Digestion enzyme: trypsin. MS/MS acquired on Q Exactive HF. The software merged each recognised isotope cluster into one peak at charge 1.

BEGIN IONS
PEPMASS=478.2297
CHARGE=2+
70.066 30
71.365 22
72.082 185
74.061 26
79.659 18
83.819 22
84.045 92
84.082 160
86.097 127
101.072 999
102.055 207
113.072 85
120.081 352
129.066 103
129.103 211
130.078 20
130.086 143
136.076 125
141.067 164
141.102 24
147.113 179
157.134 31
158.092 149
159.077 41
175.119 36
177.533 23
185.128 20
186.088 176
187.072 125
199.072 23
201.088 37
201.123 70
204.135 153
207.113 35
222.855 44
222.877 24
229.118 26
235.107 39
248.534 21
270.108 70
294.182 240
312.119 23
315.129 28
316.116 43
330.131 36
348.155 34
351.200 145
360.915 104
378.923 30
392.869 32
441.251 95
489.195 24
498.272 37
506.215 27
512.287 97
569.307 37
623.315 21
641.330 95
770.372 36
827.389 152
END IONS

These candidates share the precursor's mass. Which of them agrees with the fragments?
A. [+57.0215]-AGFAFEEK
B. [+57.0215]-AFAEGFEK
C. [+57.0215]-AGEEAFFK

Answer C: [+57.0215]-AGEEAFFK. The b and y ions that match come to 6 for A, 3 for B and 10 for C.

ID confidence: strong, 85%
Interpreted peaks:
- 84.05: immonium E-H2O
- 84.08: immonium K-NH3
- 101.07: a1
- 102.06: immonium E
- 120.08: immonium F
- 129.07: b1
- 129.10: y1-H2O
- 130.09: y1-NH3
- 147.11: y1
- 158.09: a2
- 159.08: internal GE-CO
- 186.09: b2
- 187.07: internal GE
- 201.09: internal EA
- 294.18: y2
- 312.12: internal EEA-H2O
- 315.13: b3
- 316.12: internal GEE
- 330.13: internal EEA
- 348.16: internal EAF
- 441.25: y3
- 512.29: y4
- 623.32: y5-H2O
- 641.33: y5
- 770.37: y6
- 827.39: y7